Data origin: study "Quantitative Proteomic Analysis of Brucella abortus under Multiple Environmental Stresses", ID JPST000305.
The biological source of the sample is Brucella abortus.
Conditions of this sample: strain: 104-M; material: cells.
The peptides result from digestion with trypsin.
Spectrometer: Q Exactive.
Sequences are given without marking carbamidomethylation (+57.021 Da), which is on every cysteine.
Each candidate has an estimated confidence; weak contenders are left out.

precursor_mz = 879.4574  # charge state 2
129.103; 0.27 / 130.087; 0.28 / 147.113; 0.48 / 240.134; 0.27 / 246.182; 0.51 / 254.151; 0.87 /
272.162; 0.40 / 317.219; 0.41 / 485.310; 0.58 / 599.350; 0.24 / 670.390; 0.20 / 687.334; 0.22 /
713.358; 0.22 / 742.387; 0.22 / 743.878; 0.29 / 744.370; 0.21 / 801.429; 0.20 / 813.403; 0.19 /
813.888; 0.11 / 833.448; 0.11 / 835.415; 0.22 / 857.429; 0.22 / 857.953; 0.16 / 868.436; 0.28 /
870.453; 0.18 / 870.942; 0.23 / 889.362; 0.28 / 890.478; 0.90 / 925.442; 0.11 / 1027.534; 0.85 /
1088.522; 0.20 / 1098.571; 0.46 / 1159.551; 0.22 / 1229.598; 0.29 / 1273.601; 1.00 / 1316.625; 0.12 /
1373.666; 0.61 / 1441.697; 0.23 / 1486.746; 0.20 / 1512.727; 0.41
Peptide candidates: {"GTLLGSMAHGYANPAAVK": "very strong"}
Modifications: none
Elemental formula: C77H124N22O23S
Calculated mass: 1756.8930 Da
Precursor mass error: +4.1 ppm
Share of listed intensity explained: 85%
Order not fixed by the main ion series: G1-L3, G5-S6, P14-A15
Fragment assignments:
* 1273.601 = b13
* 890.478 = y9
* 254.151 = b3-H2O
* 1027.534 = y10
* 1373.666 = y14
* 485.310 = y5
* 246.182 = y2
* 147.113 = y1
* 1098.571 = y11
* 317.219 = y3
* 1512.727 = b16
* 272.162 = b3
* 743.878 = y15²⁺
* 1229.598 = y12
* 868.436 = b9
* 130.087 = y1-NH3
* 240.134 = PAA internal
* 129.103 = y1-H2O
* 599.350 = y6
* 870.942 = precursor-NH3²⁺
* 1441.697 = b15
* 1159.551 = b12
* 687.334 = y14²⁺
* 713.358 = b8-H2O
* 670.390 = y7
* 1088.522 = b11
* 1486.746 = y15
* 870.453 = precursor-H2O²⁺
* 833.448 = y8